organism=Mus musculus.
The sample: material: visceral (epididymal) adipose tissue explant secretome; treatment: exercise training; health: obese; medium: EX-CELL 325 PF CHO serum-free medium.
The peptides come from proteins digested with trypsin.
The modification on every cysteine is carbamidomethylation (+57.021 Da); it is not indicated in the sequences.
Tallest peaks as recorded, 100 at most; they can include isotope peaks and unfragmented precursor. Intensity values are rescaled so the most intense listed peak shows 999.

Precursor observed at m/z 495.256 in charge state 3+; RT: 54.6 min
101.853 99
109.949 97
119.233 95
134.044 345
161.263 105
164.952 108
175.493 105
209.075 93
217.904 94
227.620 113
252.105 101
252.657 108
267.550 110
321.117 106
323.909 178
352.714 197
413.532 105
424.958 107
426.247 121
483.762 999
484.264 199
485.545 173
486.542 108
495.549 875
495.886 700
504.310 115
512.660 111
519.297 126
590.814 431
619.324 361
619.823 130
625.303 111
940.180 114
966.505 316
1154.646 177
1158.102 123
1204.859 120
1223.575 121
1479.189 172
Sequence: RPIHLSFDVDGLD
Confidence: firm, 99%
PTMs: none | Monoisotopic mass: 1482.7467 Da | Explained intensity: 42% | Backbone bonds with an ion: 7 of 12 | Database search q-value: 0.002 | Taxon: Mus musculus | Precursor neutral mass: 1482.746 Da | Cleavage: one end was not made by the enzyme | Order not fixed by the main ion series: R1-H4, L5-S6, V9-D10
Peak identities: 134.044 -> y1 +D | 504.310 -> b4 | 252.657 -> b4²⁺ | 352.714 -> b6²⁺ +LS | 426.247 -> b7²⁺ +F | 966.505 -> b8 +D | 483.762 -> b8²⁺ | 590.814 -> b10²⁺ +VD | 619.324 -> b11²⁺ +G | 484.264 -> b8²⁺+i | 619.823 -> b11²⁺+i